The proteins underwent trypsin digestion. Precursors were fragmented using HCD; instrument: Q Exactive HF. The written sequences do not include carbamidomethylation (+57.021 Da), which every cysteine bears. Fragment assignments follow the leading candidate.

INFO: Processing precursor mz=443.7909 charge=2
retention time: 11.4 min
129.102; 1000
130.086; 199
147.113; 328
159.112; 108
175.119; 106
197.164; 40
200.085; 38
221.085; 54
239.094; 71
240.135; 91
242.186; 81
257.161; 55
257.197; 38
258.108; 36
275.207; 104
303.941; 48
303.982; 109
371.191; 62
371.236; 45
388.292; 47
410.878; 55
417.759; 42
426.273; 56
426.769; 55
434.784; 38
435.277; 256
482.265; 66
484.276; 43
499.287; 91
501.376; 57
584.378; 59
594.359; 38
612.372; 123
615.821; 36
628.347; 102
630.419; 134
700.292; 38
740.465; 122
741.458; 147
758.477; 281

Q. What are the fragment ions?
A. 129.10 (y1-H2O); 130.09 (y1-NH3); 147.11 (y1); 240.14 (b2-NH3); 242.19 (int. LK); 257.16 (b2); 257.20 (y2-H2O); 258.11 (int. QE); 275.21 (y2); 371.19 (int. QEI); 388.29 (y3); 434.78 (parent-H2O(2+)); 435.28 (parent-NH3(2+)); 482.27 (b4-NH3); 484.28 (int. QEIL); 499.29 (b4); 501.38 (y4); 584.38 (a5); 594.36 (b5-H2O); 612.37 (b5); 630.42 (y5); 740.47 (b6); 758.48 (y6)

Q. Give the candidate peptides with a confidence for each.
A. KQEILKK, confident, 98%

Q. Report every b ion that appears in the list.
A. b2, b4, b5 and b6.

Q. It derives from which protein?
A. Nuclear migration protein nudC (NUDC, Q9Y266), residues 309 to 315 (shared; other genes: 1).

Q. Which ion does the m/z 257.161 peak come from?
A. That's b2 at m/z 257.161, in other words the first 2 residues (KQ), charge 1+.